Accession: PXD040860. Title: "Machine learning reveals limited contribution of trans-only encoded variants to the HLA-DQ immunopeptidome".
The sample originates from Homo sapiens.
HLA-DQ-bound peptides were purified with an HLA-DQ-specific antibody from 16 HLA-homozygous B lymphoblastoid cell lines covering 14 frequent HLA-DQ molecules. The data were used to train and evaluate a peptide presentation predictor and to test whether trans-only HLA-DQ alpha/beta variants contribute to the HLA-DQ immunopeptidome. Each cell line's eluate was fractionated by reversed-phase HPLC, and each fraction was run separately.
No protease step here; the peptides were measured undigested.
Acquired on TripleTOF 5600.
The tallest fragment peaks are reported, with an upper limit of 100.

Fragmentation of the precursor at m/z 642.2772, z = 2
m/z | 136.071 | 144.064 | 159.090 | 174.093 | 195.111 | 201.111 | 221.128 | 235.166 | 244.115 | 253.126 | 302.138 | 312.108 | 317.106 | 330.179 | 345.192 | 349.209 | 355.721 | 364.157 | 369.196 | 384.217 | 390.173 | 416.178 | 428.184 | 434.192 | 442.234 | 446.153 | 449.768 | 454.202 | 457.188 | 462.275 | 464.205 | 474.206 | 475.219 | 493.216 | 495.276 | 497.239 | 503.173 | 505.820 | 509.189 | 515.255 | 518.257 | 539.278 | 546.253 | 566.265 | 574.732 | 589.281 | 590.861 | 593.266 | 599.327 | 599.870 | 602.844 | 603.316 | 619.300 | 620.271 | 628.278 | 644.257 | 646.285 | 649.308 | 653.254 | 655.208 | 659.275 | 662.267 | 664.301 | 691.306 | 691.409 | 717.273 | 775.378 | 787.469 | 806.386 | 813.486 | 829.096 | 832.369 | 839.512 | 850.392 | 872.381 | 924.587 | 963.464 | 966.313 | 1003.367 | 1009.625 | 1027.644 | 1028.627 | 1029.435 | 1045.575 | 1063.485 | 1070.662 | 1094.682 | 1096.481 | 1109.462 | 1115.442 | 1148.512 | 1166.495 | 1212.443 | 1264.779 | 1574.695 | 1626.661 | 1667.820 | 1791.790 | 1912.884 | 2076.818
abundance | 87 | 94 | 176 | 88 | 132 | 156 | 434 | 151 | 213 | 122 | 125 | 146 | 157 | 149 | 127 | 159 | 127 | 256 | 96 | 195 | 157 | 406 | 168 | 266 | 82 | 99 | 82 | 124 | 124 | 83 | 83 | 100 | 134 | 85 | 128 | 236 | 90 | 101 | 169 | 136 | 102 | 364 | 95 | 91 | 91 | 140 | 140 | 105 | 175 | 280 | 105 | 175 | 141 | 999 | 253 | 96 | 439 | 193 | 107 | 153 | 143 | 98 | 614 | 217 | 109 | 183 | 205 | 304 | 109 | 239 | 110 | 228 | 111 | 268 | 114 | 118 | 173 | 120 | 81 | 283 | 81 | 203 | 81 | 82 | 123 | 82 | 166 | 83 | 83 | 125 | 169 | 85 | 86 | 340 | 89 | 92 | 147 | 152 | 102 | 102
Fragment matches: 434.192 is y5; 620.271 is y6 +W; 691.306 is y7 +A; 364.157 is b3 +TFD; 593.266 is b5 +QT; 664.301 is b6 +A; 850.392 is b7 +W; 1109.462 is b10 +GDS; 1166.495 is b11 +G; 416.178 is y5-H2O; 474.206 is b4-H2O; 646.285 is b6-H2O; 832.369 is b7-H2O; 221.128 is a2; 159.090 is imm. W
Putative IDs:
* TFDQTAWGDSGV, probability 0.99
Mods: none | Formula: C56H78N14O21 | Theoretical neutral mass: 1282.5466 Da | Precursor error: -5.3 ppm | Share of listed intensity explained: 28% | Cleavages seen: 6 of 11 | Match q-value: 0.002 | From protein: Lipolysis-stimulated lipoprotein receptor (LSR, Q86X29) | Residues: 204-215 | Species: Homo sapiens | Measured neutral mass: 1282.540 Da | Residues the ladder does not order: T1-D3, Q4-T5, G8-S10